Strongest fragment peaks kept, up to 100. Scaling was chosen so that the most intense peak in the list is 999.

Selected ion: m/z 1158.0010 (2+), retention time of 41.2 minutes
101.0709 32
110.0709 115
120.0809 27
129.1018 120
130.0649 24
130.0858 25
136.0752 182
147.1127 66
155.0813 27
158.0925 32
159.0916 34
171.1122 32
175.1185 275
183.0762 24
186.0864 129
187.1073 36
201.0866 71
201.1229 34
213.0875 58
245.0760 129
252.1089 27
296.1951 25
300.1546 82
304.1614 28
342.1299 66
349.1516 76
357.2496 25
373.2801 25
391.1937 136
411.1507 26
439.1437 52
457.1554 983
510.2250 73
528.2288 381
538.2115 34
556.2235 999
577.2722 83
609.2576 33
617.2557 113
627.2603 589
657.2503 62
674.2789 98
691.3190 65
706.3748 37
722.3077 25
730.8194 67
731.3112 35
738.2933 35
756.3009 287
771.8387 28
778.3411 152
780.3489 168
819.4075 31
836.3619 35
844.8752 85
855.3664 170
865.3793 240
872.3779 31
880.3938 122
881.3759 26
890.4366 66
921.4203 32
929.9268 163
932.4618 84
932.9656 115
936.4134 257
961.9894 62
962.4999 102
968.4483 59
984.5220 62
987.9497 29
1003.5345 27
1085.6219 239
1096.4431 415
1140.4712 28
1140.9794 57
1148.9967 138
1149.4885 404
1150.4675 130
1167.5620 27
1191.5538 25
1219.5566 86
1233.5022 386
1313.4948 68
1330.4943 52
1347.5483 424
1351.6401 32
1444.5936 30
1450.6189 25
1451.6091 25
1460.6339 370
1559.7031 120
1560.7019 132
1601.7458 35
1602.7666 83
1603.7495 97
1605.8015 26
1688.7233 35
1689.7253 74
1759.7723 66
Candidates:
1. [Gln->pyro-Glu]-QTEDVAEVLNHC[Carbamidomethyl]ASSNWSER	0.99
Modifications: cyclisation to pyroglutamate on the N-terminus and carbamidomethylation on C12
Calculated mass: 2313.9920 Da
Backbone bonds with an ion: 18 of 19
Source protein: CLIP-associating protein 1 (CLASP1, Q7Z460)
Residues: 853-872
Protein's organism: Homo sapiens
Neutral mass: 2313.987 Da
Order not fixed by the main ion series: Q1-T2
Identified fragments: y(1) (175.1185) | y(2) (304.1614) | y(3) (391.1937) | y(4) (577.2722) | y(5) (691.3190) | y(6) (778.3411) | y(7) (865.3793) | y(8) (936.4134) | y(9) (1096.4431) | y(10) (1233.5022) | y(10)^2 (617.2557) | y(11) (1347.5483) | y(11)^2 (674.2789) | y(12) (1460.6339) | y(12)^2 (730.8194) | y(13) (1559.7031) | y(13)^2 (780.3489) | y(14) (1688.7233) | y(14)^2 (844.8752) | y(15) (1759.7723) | y(15)^2 (880.3938) | y(16)^2 (929.9268) | b(2) (213.0875) | b(3) (342.1299) | b(4) (457.1554) | b(5) (556.2235) | b(6) (627.2603) | b(7) (756.3009) | b(8) (855.3664) | b(9) (968.4483) | b(11) (1219.5566) | b(13) (1450.6189) | y(1)-NH3 (158.0925) | y(12)-NH3^2 (722.3077) | y(13)-NH3^2 (771.8387) | y(14)-NH3^2 (836.3619) | y(16)-NH3^2 (921.4203) | b(4)-H2O (439.1437) | b(5)-H2O (538.2115) | b(6)-H2O (609.2576) | b(7)-H2O (738.2933) | a(5) (528.2288) | a(11) (1191.5538) | prec-H2O^2 (1148.9967) | prec-NH3^2 (1149.4885) | int VA (171.1122) | int AE-H2O (183.0762) | int AE (201.0866) | int ED (245.0760) | int NH (252.1089) | int VAE (300.1546) | imm. Q (101.0709) | imm. H (110.0709) | imm. W (159.0916) | y(13) 13C (1560.7019)

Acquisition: The sample derives from Homo sapiens. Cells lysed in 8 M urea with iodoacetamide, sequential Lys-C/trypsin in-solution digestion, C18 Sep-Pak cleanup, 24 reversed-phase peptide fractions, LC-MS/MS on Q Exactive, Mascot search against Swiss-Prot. Recorded for this sample: run type: fraction series; strain: HCCLM3; material: cells; health: hepatocellular carcinoma; method: Q Exactive, data-dependent LC-MS/MS. Fragmentation by HCD.